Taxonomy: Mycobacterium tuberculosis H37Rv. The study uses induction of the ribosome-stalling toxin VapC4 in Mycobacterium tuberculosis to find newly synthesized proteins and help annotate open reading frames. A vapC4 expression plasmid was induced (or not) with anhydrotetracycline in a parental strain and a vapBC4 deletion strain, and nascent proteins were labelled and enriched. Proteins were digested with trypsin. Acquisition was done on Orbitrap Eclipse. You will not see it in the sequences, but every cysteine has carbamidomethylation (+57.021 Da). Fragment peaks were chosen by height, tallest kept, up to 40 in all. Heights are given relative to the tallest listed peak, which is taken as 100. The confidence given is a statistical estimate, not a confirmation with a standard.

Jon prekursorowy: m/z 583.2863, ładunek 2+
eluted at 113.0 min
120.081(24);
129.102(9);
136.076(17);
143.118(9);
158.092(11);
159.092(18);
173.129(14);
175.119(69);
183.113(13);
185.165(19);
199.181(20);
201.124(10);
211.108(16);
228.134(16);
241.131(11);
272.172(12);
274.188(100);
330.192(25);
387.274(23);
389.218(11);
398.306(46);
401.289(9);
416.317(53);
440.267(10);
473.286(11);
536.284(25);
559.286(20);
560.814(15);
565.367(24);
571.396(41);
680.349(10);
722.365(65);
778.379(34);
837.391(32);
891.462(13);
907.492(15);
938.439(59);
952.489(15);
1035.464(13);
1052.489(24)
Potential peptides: {"LNTDWFDVR": "very high, 99%"}
Mods: none
Monoisotopic mass: 1164.5564 Da
Explained intensity: 49%
Bond coverage: 8 of 8
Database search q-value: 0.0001
Source protein: UDP-galactopyranose mutase (glf, P9WIQ1)
Location: 221-229
Order taken from the database: none
Peaks accounted for: 120.081 F immonium, 158.092 y1-NH3, 159.092 W immonium, 175.119 y1, 211.108 b2-NH3, 228.134 b2, 274.188 y2, 389.218 y3, 536.284 y4, 722.365 y5, 837.391 y6, 938.439 y7, 1035.464 y8-NH3, 1052.489 y8
Apparently also in the isolation window: TREYIDIVR (2+), giving 387.274 y3, 778.379 b6, 891.462 b7, 907.492 y7